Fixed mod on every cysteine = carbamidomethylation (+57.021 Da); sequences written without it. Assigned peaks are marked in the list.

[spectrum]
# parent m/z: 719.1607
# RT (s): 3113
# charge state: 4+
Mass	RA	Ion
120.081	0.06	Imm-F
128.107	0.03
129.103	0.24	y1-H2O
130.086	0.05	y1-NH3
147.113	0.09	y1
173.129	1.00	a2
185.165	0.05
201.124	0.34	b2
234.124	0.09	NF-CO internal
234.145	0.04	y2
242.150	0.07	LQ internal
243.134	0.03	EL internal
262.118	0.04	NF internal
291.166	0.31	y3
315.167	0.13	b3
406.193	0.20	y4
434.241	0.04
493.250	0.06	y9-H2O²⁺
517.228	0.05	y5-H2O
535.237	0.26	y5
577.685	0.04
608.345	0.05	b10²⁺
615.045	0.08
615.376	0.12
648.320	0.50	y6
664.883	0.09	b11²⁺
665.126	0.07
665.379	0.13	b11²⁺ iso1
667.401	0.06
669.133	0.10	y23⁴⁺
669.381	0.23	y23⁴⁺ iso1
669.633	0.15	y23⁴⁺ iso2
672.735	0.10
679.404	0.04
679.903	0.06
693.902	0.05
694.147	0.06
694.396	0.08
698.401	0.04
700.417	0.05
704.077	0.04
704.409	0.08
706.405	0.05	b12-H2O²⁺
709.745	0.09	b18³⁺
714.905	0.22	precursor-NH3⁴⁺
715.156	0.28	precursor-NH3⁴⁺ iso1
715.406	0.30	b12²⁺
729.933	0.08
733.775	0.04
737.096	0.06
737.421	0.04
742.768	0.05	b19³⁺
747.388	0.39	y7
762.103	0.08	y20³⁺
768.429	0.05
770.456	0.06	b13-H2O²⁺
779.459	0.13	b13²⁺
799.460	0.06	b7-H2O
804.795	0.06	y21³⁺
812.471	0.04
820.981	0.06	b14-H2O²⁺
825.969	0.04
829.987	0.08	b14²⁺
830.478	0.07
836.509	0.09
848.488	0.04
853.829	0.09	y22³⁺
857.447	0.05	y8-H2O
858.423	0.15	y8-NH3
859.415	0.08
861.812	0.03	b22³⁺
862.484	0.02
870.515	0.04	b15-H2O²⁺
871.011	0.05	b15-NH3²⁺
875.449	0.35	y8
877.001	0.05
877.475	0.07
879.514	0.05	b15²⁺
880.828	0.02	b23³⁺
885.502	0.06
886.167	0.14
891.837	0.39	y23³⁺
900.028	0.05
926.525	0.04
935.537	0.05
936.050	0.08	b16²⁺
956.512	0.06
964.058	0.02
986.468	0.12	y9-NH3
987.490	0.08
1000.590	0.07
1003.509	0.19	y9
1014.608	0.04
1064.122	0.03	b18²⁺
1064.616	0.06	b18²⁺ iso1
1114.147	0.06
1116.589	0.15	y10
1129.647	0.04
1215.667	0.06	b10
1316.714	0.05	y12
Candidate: TVNFKINRELLTKTVLQQVIEDGSK (almost certain, 99%)
Mods: none
Calculated monoisotopic mass: 2872.6022 Da
Matched intensity: 76%
Bonds covered: 19 of 24
Protein's organism: Homo sapiens
Precursor neutral mass: 2872.614 Da

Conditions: The sample was obtained from Homo sapiens. Proteins were subjected to digestion with trypsin. Note that fragmentation was by HCD.